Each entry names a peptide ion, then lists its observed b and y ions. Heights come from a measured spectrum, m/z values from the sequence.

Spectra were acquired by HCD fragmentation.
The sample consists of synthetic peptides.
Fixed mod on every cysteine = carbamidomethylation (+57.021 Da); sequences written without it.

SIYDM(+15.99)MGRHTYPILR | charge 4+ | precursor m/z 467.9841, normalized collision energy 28
175.119 7 y1
201.123 17 b2
249.674 11 y4 2+
288.203 3 y2
331.205 1 y5 2+
401.287 3 y3
450.259 3 y7 2+
464.241 11 y11 3+
498.340 42 y4
502.583 7 y12 3+
554.239 3 b9 2+
556.820 9 y9 2+
556.938 100 y13 3+
594.632 2 y14 3+
604.763 1 b10 2+
622.340 1 y10 2+
661.403 8 y5
695.858 17 y11 2+
753.371 15 y12 2+
762.451 4 y6
834.903 2 y13 2+

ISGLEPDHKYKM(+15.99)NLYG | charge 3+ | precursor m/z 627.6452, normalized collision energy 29
201.123 28 b2
239.103 9 y2
258.145 16 b3
352.187 1 y3
371.229 1 b4
500.271 3 b5
516.763 1 y8 2+
585.292 13 y9 2+
613.265 2 y5
642.806 1 y10 2+
691.332 35 y11 2+
708.353 3 b12 2+
741.360 3 y6
755.853 9 y12 2+
765.375 25 b13 2+
812.395 4 y13 2+
821.917 4 b14 2+
840.906 65 y14 2+
884.422 100 y15 2+
904.423 5 y7
1032.518 4 y8
1169.577 4 y9
1284.604 1 y10
1381.657 4 y11

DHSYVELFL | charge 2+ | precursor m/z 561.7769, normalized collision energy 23
132.102 15 y1
253.093 1 b2
279.170 36 y2
340.125 1 b3
366.153 2 b6 2+
392.254 2 y3
422.695 13 b7 2+
496.230 6 b8 2+
503.188 2 b4
521.297 1 y4
602.257 6 b5
731.299 36 b6
844.384 100 b7
991.452 27 b8

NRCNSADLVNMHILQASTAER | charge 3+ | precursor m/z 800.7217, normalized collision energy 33
175.119 76 y1
466.206 26 b8 2+
515.740 15 b9 2+
563.304 19 y10 2+
572.762 18 b10 2+
634.315 27 y6
706.812 47 b12 2+
762.374 39 y7
763.354 21 b13 2+
818.321 80 b7
875.458 100 y8
883.925 12 b15 2+
931.405 41 b8
988.542 63 y9
1030.474 32 b9
1125.601 40 y10
1144.516 46 b10
1275.557 44 b11

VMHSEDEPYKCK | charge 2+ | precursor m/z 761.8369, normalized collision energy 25
307.143 19 y2
368.175 32 b3
435.238 6 y3
455.207 7 b4
584.250 9 b5
646.782 100 y10 2+
688.784 10 b11 2+
695.354 21 y5
699.277 13 b6
712.303 11 y11 2+
824.397 17 y6
828.319 20 b7
1068.467 14 y8
1155.499 33 y9
1216.530 14 b10
1292.558 6 y10

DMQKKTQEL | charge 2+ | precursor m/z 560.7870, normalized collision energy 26
132.102 11 y1
247.075 20 b2
375.133 12 b3
389.203 9 y3
437.753 18 y7 2+
495.240 100 b8 2+
503.273 63 y8 2+
618.346 18 y5
631.323 11 b5
746.441 33 y6
874.499 26 y7
989.472 12 b8

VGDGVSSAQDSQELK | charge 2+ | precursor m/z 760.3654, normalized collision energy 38
147.113 25 y1
157.097 31 b2
260.197 26 y2
272.124 41 b3
329.146 83 b4
389.239 20 y3
424.211 7 y7 2+
517.298 15 y4
604.330 54 y5
719.357 40 y6
847.416 17 y7
916.401 7 b10
918.453 39 y8
1005.485 36 y9
1092.517 100 y10
1248.607 9 y12

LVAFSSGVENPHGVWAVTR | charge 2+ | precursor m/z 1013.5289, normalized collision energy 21
175.119 24 y1
213.160 6 b2
276.167 14 y2
284.197 8 b3
446.272 22 y4
518.297 9 b5
632.352 38 y5
711.368 10 y13 2+
754.884 9 y14 2+
761.419 11 b8
788.441 24 y7
798.400 12 y15 2+
871.934 23 y16 2+
890.462 14 b9
907.453 29 y17 2+
925.500 7 y8
1004.505 100 b10
1022.553 61 y9
1136.596 30 y10
1238.616 10 b12
1265.639 28 y11
1394.706 23 b14
1421.728 13 y13
1508.760 9 y14
1595.792 7 y15

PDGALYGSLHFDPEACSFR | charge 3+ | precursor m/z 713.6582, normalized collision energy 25
175.119 11 y1
213.087 65 b2
270.108 25 b3
341.146 64 b4
433.695 33 y7 2+
454.230 38 b5
506.248 51 b10 2+
579.783 16 b11 2+
617.293 19 b6
633.272 23 y10 2+
637.296 81 b12 2+
640.287 13 y5
689.814 7 y11 2+
733.330 8 y12 2+
761.841 60 y13 2+
843.372 100 y14 2+
866.383 97 y7
874.430 8 b9
899.914 80 y15 2+
935.433 18 y16 2+
963.944 90 y17 2+
981.409 31 y8
1021.457 71 y18 2+
1128.478 35 y9
1265.537 10 y10